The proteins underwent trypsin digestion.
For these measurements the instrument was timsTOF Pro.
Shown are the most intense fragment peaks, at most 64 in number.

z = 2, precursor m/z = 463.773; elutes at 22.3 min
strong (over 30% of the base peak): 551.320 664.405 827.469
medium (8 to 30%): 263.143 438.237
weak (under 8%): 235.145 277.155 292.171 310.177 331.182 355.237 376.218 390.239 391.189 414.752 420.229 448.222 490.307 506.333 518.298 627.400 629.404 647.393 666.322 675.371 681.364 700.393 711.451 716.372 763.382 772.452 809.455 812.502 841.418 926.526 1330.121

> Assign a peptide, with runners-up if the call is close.
VYILQYK [98%]

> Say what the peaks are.
a2 = 235.145, b2 = 263.143, internal-YI = 277.155, y2 = 310.177, internal-ILQ = 355.237, internal-YIL = 390.239, y3-H2O = 420.229, y3 = 438.237, internal-YILQ = 518.298, y4 = 551.320, y5 = 664.405, y6 = 827.469

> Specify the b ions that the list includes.
b2.